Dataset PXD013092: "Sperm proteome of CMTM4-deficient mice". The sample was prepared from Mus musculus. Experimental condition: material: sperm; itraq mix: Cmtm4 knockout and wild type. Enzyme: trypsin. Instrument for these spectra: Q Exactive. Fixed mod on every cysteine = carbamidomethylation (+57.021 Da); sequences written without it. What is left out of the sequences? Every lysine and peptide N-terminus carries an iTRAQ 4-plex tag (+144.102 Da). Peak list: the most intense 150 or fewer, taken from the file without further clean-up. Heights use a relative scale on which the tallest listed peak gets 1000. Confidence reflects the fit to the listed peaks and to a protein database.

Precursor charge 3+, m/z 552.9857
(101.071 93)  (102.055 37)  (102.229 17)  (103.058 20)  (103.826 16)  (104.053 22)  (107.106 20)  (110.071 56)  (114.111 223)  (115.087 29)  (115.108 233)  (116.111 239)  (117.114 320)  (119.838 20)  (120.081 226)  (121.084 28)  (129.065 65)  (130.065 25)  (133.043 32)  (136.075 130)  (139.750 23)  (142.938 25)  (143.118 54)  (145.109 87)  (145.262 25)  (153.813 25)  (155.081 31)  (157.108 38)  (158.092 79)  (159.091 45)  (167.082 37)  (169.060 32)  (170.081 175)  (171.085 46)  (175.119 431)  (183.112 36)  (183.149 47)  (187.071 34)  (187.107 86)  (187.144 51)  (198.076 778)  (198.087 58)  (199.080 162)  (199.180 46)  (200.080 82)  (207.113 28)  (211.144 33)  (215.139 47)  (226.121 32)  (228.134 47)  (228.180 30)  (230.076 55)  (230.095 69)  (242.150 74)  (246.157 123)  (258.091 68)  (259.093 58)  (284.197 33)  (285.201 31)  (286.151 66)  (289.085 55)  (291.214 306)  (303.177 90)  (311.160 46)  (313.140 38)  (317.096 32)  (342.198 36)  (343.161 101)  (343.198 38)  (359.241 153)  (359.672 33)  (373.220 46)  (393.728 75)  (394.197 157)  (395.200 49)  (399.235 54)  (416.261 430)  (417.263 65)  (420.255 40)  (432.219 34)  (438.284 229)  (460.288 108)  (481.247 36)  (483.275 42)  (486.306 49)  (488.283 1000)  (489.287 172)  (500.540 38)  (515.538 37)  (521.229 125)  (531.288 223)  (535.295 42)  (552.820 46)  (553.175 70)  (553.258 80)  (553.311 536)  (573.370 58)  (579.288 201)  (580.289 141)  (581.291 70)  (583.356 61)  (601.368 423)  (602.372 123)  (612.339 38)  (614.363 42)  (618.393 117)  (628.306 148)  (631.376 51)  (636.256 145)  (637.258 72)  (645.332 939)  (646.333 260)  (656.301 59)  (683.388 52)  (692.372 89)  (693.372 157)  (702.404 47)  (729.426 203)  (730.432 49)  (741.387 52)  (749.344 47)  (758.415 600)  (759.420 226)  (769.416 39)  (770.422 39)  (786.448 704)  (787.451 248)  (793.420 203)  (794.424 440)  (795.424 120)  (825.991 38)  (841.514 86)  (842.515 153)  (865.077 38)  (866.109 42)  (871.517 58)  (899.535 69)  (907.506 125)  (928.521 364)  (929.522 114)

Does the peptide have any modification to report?
No modifications to list.

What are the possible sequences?
1. TLELQGLINDLQR (very high)

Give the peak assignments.
175.119 (y1); 303.177 (y2); 416.261 (y3); 531.288 (y4); 645.332 (y5); 758.415 (y6); 928.521 (y8); 246.157 (b1); 359.241 (b2); 488.283 (b3); 601.368 (b4); 729.426 (b5); 786.448 (b6); 899.535 (b7); 157.108 (y1-H2O); 158.092 (y1-NH3); 286.151 (y2-NH3); 399.235 (y3-NH3); 628.306 (y5-NH3); 741.387 (y6-NH3); 583.356 (b4-H2O); 769.416 (b6-NH3); 460.288 (a3); 573.370 (a4); 228.134 (int(IN)); 230.076 (int(ND)); 242.150 (int(LQ)); 284.197 (int(GLI)); 343.161 (int(IND)); 101.071 (Imm-Q); 102.055 (Imm-E); 145.109 (whole tag); 114.111 (reporter); 115.108 (reporter); 116.111 (reporter); 117.114 (reporter); 417.263 (y3 iso1); 489.287 (b3 iso1); 602.372 (b4 iso1); 646.333 (y5 iso1); 730.432 (b5 iso1); 759.420 (y6 iso1); 770.422 (b6-NH3 iso1); 787.451 (b6 iso1); 929.522 (y8 iso1)

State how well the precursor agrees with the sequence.
By calculation the m/z is 552.9849, which means an error of +1.5 ppm.

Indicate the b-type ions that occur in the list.
b1, b2, b3, b4, b5, b6 and b7.

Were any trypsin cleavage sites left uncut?
No missed cleavages.

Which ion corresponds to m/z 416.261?
m/z 416.261, ion y3, the last 3 residues (LQR), charge 1+.